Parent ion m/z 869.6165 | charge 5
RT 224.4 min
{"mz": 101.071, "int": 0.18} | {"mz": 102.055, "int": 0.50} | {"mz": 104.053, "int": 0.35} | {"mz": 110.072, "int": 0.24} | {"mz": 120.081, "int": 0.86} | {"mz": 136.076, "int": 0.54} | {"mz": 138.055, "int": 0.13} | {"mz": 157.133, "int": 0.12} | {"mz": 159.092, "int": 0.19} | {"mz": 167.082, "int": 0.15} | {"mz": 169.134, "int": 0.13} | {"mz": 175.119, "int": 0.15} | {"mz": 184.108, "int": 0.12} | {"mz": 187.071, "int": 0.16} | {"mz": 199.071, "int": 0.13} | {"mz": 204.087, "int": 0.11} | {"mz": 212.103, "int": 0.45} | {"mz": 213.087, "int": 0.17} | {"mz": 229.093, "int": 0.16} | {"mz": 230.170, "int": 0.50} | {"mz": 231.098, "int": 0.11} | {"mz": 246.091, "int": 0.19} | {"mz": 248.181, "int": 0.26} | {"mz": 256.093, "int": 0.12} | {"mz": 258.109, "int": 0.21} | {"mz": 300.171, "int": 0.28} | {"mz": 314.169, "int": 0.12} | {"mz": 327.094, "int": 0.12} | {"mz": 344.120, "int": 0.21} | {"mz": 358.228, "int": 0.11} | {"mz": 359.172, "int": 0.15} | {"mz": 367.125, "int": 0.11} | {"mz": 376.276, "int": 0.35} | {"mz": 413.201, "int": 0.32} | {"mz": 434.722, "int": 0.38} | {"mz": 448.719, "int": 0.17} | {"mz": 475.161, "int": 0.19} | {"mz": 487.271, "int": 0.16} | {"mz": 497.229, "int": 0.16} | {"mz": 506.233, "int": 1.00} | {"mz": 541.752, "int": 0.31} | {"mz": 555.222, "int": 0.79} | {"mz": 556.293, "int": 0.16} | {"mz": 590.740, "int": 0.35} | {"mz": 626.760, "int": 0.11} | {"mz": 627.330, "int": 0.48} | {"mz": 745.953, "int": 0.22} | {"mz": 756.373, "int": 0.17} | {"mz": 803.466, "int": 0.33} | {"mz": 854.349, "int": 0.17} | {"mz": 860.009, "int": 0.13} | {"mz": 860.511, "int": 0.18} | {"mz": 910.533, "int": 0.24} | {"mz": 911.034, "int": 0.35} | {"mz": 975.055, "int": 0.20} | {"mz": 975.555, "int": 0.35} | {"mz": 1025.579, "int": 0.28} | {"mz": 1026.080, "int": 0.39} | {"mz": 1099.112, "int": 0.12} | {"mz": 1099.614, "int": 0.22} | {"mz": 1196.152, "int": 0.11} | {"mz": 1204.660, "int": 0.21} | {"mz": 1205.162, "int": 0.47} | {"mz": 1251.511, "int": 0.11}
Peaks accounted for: [(102.055, "immonium E"), (104.053, "immonium M"), (120.081, "immonium F"), (159.092, "immonium W"), (230.170, "intact tag"), (258.109, "int ADA"), (344.120, "int NND"), (358.228, "b2"), (359.172, "int IMN"), (475.161, "int MNND"), (487.271, "b3"), (556.293, "b4-H3PO4"), (627.330, "b5-H3PO4"), (745.953, "y8(2+)"), (756.373, "b6-H3PO4"), (803.466, "y9(2+)"), (854.349, "b6"), (860.009, "y10(2+)"), (860.511, "y10(2+) iso1"), (910.533, "y11(2+)"), (911.034, "y11(2+) iso1"), (975.055, "y12(2+)"), (975.555, "y12(2+) iso1"), (1025.579, "y13(2+)"), (1026.080, "y13(2+) iso1"), (1099.112, "y14(2+)"), (1099.614, "y14(2+) iso1"), (1196.152, "y16-NH3(2+)"), (1204.660, "y16(2+)"), (1205.162, "y16(2+) iso1"), (1251.511, "b11-H3PO4")]
Possible sequences:
1. [+229.1629]-GAES[+79.9663]AES[+79.9663]ADAAIMNNDPNFTETIDESK[+229.1629]K[+229.1629]EWLI (90%)
Modified residues: a TMT 6/10/11-plex tag on the N-terminus, phosphorylation on S4, phosphorylation on S7, a TMT 6/10/11-plex tag on K27 and a TMT 6/10/11-plex tag on K28 | Molecular formula: C173[13C]12H292N41[15N]3O69P2S | Theoretical neutral mass: 4343.0202 Da | Precursor error: +6.0 ppm | Bond coverage: 11 of 31 | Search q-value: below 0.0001

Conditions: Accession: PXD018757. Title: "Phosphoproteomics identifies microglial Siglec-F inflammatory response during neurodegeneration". The specimen is from Mus musculus. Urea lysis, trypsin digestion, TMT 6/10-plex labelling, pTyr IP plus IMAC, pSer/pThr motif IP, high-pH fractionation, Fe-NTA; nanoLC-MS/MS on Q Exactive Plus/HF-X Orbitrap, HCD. Protease used: trypsin. Fragmentation: HCD.